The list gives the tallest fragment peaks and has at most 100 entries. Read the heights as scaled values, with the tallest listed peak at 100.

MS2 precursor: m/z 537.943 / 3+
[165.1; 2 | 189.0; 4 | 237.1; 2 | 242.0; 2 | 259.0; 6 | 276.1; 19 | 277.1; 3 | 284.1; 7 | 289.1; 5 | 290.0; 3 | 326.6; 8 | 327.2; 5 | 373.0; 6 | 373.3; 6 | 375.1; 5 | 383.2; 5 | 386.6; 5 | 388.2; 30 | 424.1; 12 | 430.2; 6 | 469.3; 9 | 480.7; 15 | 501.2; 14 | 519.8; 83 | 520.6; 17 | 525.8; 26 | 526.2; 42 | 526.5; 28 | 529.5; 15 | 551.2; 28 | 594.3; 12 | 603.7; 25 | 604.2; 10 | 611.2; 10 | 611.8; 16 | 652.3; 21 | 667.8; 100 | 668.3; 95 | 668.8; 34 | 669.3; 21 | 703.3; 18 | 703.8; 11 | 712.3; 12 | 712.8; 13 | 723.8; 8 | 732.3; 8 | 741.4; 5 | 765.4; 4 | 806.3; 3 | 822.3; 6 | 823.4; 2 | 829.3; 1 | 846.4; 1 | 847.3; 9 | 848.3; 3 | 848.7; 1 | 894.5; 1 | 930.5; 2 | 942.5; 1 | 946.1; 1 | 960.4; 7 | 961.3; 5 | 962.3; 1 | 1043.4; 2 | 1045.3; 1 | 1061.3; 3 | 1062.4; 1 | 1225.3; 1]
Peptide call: STLAGAMSAGLTYVNR
Conf.: confident, 99%
Mods: none | Calculated monoisotopic mass: 1610.8086 Da | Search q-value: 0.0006 | Protein match: General transcription and DNA repair factor IIH subunit TFB4 (TFB4, Q12004) | Protein positions: 147-162 | Taxon: Saccharomyces cerevisiae | Neutral mass: 1610.807 Da | Residues the ladder does not order: S1-T2, L3-A4, M7-A9, N15-R16
Annotation: {"b2+": 189.0, "y4++": 276.1, "b3-H2O+": 284.1, "y2+": 289.1, "y5++": 326.6, "b4+": 373.3, "y6++": 383.2, "b9-H2O++": 386.6, "y3+": 388.2, "b10++": 424.1, "b5+": 430.2, "b11++": 480.7, "b6+": 501.2, "y4+": 551.2, "b13-H2O++": 603.7, "y12-H2O++": 611.2, "y5+": 652.3, "y14-H2O++": 703.3, "y14++": 712.8, "y6+": 765.4, "y7+": 822.3, "y7+ isotope": 823.4, "b10+": 847.3, "b10+ isotope": 848.3, "b11+": 960.4, "b11+ isotope": 961.3, "b12+": 1061.3, "b12+ isotope": 1062.4}

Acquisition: Source organism: Saccharomyces cerevisiae. Experimental condition: material: Rad3-protein A immunoprecipitate (TFIIH) from whole-cell extract; medium: CSM minus leucine; extract: IgG pull-down, TEV elution, trypsin digest. Protease for the digest: trypsin. These spectra were measured on Orbitrap Eclipse. Low-resolution MS/MS; allow 0.5 m/z on fragment masses.